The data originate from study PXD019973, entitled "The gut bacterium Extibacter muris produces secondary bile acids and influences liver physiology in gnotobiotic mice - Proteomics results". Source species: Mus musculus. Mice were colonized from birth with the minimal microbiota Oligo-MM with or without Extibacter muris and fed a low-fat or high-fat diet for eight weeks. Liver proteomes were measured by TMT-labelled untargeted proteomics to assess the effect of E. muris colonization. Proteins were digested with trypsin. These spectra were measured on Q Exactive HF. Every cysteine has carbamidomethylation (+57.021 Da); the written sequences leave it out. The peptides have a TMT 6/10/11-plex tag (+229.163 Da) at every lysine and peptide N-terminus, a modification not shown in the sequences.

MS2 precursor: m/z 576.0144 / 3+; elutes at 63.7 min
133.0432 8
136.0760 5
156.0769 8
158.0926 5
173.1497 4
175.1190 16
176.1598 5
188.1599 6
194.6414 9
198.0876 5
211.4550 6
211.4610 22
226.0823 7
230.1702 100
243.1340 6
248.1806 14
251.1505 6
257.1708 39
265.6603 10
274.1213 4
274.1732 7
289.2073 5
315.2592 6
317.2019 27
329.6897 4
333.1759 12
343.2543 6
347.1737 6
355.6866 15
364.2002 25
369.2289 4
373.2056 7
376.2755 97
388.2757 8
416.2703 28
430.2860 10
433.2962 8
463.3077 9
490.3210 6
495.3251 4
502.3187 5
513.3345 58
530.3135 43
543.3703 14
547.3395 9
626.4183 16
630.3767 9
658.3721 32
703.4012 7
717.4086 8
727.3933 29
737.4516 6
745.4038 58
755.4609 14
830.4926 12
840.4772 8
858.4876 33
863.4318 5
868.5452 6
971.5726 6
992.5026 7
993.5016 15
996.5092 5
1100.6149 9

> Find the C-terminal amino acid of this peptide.
It is lysine (K).

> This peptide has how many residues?
Its length is 11 residues.

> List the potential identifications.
{"SVNQSLLELHK": "99%"}

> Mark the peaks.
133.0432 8 ?
136.0760 5 ?
156.0769 8 ?
158.0926 5 ?
173.1497 4 ?
175.1190 16 ?
176.1598 5 ?
188.1599 6 ?
194.6414 9 ?
198.0876 5 ?
211.4550 6 ?
211.4610 22 ?
226.0823 7 ?
230.1702 100 intact tag
243.1340 6 int(LE)
248.1806 14 ?
251.1505 6 int(LH)
257.1708 39 y2++
265.6603 10 ?
274.1213 4 ?
274.1732 7 ?
289.2073 5 a1
315.2592 6 ?
317.2019 27 b1
329.6897 4 ?
333.1759 12 ?
343.2543 6 ?
347.1737 6 ?
355.6866 15 ?
364.2002 25 ?
369.2289 4 y4-H2O++
373.2056 7 ?
376.2755 97 y1
388.2757 8 a2
416.2703 28 b2
430.2860 10 ?
433.2962 8 ?
463.3077 9 ?
490.3210 6 ?
495.3251 4 y2-H2O
502.3187 5 a3
513.3345 58 y2
530.3135 43 b3
543.3703 14 ?
547.3395 9 ?
626.4183 16 y3
630.3767 9 a4
658.3721 32 b4
703.4012 7 ?
717.4086 8 a5
727.3933 29 b5-H2O
737.4516 6 y4-H2O
745.4038 58 b5
755.4609 14 y4
830.4926 12 a6
840.4772 8 b6-H2O
858.4876 33 b6
863.4318 5 ?
868.5452 6 y5
971.5726 6 b7
992.5026 7 ?
993.5016 15 ?
996.5092 5 ?
1100.6149 9 b8